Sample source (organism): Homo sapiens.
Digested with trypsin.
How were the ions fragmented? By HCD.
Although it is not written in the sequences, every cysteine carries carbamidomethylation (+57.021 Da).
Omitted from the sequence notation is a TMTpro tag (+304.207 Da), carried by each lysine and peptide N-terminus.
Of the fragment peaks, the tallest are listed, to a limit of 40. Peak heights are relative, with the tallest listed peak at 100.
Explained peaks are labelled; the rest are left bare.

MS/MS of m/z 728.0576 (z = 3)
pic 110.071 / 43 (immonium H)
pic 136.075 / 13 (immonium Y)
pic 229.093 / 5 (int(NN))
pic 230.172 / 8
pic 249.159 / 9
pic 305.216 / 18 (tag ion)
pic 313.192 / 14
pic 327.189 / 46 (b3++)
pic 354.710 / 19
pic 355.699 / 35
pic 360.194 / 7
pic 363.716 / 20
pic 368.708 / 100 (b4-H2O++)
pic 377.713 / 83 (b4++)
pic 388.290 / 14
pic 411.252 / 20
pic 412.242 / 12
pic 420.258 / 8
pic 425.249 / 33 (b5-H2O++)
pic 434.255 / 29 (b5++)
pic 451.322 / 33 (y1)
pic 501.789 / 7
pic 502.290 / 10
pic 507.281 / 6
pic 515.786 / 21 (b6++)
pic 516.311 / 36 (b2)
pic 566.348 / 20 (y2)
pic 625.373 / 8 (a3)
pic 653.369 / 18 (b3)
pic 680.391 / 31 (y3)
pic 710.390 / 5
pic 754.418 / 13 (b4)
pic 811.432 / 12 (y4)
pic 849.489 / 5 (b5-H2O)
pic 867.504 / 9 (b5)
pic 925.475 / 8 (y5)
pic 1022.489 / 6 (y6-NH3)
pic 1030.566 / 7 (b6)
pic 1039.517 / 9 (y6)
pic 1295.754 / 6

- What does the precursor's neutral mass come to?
  2181.151 Da [(m/z − 1.00728) × 3].

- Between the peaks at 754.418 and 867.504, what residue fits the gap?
  A gap of 113.086 fits leucine or isoleucine (L/I), residue mass 113.084.

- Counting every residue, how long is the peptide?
  Length: 13 residues.

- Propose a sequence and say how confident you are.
  1. PNHTIYINNMNDK [very strong]